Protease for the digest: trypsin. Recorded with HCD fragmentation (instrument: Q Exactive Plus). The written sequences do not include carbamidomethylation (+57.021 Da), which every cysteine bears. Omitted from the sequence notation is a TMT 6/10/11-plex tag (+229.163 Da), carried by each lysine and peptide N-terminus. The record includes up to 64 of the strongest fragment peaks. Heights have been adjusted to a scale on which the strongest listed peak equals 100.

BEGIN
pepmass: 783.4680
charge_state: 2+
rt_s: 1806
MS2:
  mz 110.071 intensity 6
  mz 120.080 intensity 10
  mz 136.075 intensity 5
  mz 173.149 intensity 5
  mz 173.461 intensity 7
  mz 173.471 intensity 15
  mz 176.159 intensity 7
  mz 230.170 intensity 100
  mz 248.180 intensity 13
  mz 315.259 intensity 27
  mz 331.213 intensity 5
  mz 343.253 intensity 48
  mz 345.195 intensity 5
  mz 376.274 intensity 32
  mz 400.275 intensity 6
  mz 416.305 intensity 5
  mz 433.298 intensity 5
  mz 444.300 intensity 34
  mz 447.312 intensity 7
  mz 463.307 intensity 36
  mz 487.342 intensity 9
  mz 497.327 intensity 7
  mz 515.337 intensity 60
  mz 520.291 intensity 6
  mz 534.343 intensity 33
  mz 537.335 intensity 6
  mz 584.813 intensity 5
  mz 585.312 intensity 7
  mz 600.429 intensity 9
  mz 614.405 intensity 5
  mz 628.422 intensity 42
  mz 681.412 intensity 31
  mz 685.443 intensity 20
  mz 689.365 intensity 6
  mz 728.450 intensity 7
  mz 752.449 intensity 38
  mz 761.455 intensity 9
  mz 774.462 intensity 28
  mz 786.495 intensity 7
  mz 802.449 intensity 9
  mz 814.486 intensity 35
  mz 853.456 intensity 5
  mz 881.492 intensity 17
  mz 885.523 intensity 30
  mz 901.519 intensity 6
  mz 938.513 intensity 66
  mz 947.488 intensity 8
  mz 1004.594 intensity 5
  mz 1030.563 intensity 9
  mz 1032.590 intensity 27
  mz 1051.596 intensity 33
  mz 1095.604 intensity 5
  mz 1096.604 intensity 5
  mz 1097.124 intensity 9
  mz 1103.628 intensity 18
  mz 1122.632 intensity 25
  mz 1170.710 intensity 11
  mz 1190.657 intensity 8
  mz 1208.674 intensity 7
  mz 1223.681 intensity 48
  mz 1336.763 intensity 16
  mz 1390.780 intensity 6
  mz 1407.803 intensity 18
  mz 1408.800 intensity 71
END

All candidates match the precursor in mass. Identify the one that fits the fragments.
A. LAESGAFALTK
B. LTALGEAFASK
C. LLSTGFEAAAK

B fits best. b and y ions that find a matching peak: 4 for A, 20 for B and 5 for C.

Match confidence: 0.99
Peak annotations: y1+ 376.274, y2+ 463.307, y3+ 534.343, y4+ 681.412, y5+ 752.449, y6+ 881.492, y7+ 938.513, y8+ 1051.596, y9+ 1122.632, y10+ 1223.681, b1+ 343.253, b2+ 444.300, b3+ 515.337, b4+ 628.422, b5+ 685.443, b6+ 814.486, b7+ 885.523, b8+ 1032.590, b9+ 1103.628, b10+ 1190.657, b3-H2O+ 497.327, a1+ 315.259, a2+ 416.305, a3+ 487.342, a4+ 600.429, a6+ 786.495, a8+ 1004.594, p-H2O++ 774.462, Imm-F 120.080, whole tag 230.170